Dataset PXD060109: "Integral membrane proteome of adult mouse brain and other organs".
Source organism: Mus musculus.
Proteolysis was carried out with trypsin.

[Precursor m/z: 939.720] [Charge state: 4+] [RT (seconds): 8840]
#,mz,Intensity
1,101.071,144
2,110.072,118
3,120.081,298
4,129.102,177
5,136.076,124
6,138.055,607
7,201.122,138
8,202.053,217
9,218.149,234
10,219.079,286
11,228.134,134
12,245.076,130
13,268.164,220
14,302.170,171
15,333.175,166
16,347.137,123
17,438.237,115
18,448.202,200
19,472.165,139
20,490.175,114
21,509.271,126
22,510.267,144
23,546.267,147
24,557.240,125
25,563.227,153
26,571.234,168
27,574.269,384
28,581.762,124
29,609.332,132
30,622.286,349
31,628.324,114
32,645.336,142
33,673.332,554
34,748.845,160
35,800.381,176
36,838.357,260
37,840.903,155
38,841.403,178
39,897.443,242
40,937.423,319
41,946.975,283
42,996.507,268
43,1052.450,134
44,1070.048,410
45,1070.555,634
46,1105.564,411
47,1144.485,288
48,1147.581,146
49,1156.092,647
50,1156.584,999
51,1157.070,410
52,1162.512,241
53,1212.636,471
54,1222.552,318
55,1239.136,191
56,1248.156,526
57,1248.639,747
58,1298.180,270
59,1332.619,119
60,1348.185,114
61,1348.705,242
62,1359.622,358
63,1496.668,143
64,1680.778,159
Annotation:
1156.58  y_21^2 M+1
1156.09  y_21^2
1070.56  y_19^2 M+1
673.33  b_7
1248.16  y_23^2
1212.64  y_22^2
1105.56  y_20^2
1070.05  y_19^2
574.27  b_6
1359.62  y_12
937.42  y_8
1222.55  y_11
120.08  imm. F
1144.49  b_12-H2O
219.08  b_2
946.98  y_17^2
996.51  y_18^2
838.36  y_7
897.44  y_16^2
1162.51  b_12
218.15  y_2
448.20  y_4
1239.14  y_23-H2O^2
841.40  y_15^2 M+1
129.10  y_1-H2O
333.18  y_3
748.85  y_13^2
1680.78  y_15
840.90  y_15^2
563.23  y_5
546.27  a_6
1147.58  y_21-NH3^2
101.07  imm. Q
510.27  b_6-CH4SO
1496.67  y_13
645.34  a_7
201.12  y_2-NH3
1052.45  y_9
228.13  internal GGL
609.33  b_7-CH4SO
245.08  internal DE
557.24  b_6-NH3
347.14  b_3
1332.62  b_14
110.07  imm. H
1348.19  y_25^2
Rank 1: AM(+15.99)QGGLVGSDETVALTAFVVIALHHGLDVFQDDDAK (99%)
Chemical formula: C165H259N43O55S | Matched intensity: 73% | Cleavages seen: 25 of 35 | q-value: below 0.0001 | Protein: Complement C4-B (C4b, P01029) | Location: 1123-1158 | Measured neutral mass: 3754.851 Da | Stretches of unproven order: A1-M2, G4-L6, G8-E11, A22-L23, G26-L27, F30-Q31, A35-K36